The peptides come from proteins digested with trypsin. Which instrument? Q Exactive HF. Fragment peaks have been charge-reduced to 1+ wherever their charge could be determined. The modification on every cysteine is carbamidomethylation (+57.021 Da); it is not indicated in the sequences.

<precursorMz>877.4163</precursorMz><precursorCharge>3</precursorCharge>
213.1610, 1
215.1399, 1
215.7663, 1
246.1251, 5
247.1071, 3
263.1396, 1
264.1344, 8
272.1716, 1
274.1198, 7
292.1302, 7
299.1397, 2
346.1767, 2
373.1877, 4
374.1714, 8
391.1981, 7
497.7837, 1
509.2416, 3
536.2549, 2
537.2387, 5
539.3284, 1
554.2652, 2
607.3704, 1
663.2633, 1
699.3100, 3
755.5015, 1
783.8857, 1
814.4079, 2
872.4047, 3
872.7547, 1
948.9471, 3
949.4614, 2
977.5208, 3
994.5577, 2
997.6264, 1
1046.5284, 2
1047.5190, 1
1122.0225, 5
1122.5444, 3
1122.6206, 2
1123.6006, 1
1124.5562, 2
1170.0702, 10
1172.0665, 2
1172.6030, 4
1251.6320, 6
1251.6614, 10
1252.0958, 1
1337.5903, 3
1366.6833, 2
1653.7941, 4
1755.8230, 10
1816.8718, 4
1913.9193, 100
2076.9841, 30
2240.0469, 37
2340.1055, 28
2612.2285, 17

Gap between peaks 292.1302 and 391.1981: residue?
For a gap of 99.0679, the match is valine (V), with residue mass 99.0684.

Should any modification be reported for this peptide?
Nope.

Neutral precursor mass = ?
The calculation (m/z − 1.00728) × 3 returns 2629.227 Da.

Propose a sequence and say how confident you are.
- QYVYYPYSAEDEQPCLPVRPR (confidence 99%)

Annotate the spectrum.
| m/z | ion |
|---|---|
| 1913.9193 | y16 |
| 2240.0469 | y18 |
| 2076.9841 | y17 |
| 1170.0702 | y19++ |
| 1251.6614 | y10 |
| 264.1344 | a2 |
| 374.1714 | b3-NH3 |
| 391.1981 | b3 |
| 292.1302 | b2 |
| 274.1198 | b2-H2O |
| 537.2387 | b4-NH3 |
| 1653.7941 | y14 |
| 1816.8718 | y15 |
| 373.1877 | b3-H2O |
| 948.9471 | y16-NH3++ |
| 699.3100 | b5-H2O |
| 977.5208 | y8-NH3 |
| 536.2549 | b4-H2O |
| 994.5577 | y8 |
| 1122.6206 | y9 |
| 554.2652 | b4 |
| 1366.6833 | y11 |
| 263.1396 | internal-YV |
| 272.1716 | y2 |
| 663.2633 | internal-PYSAED |
| 497.7837 | y8++ |
| 783.8857 | y13++ |
| 607.3704 | y5-NH3 |

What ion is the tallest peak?
The signal at m/z 1913.9193 is annotated y16: the last 16 residues (PYSAEDEQPCLPVRPR), charge 1+.

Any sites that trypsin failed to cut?
Missed sites: 0.

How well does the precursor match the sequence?
Against the calculated m/z of 877.4163, the error is 0.0 ppm.